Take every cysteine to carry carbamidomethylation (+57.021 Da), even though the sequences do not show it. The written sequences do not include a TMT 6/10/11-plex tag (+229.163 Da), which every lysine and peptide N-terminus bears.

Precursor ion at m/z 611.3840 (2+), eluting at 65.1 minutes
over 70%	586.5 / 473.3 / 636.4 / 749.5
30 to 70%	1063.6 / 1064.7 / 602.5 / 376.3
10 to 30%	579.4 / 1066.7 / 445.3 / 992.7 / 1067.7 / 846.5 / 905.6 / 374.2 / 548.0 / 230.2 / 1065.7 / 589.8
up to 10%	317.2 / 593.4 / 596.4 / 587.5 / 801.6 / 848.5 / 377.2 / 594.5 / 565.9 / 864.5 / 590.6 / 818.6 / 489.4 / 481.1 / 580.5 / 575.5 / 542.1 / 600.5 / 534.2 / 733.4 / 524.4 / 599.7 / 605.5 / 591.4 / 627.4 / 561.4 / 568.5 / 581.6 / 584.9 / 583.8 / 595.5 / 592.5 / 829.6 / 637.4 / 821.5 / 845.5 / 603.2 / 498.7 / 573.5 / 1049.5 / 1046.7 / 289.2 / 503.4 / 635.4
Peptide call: SGVYPLK - 0.99
PTMs: only the fixed ones; Elemental formula: C52[13C]8H98N10[15N]2O14; Calculated monoisotopic mass: 1220.7535 Da; Mass error: -0.0 ppm; Cleavages seen: 6 of 6; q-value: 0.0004; Taxon: Homo sapiens
Peak annotations: a1 = 289.2, b1 = 317.2, b2 = 374.2, y1 = 376.3, y1 M+1 = 377.2, a3 = 445.3, b3 = 473.3, y2 = 489.4, y3-H2O = 568.5, y3 = 586.5, y3 M+1 = 587.5, p-H2O^2 = 602.5, b4 = 636.4, b4 M+1 = 637.4, b5 = 733.4, y4 = 749.5, b6 = 846.5, y5 = 848.5, y6 = 905.6

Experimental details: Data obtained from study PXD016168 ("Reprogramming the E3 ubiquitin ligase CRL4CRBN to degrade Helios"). The sample comes from Homo sapiens. Recorded for this sample: run type: fraction series; strain: Jurkat; material: cells; health: T-cell acute lymphoblastic leukemia cell line; time: 4 hours; tmt channels: vehicle (DMSO) x3, ALV1 1 µM, ALV2 1 µM; fraction: 22. Proteins were cut into peptides with trypsin. The instrument in this experiment was Orbitrap Fusion Lumos; ions were fragmented by CID. Fragments were measured at unit resolution, so match them within 0.5 m/z.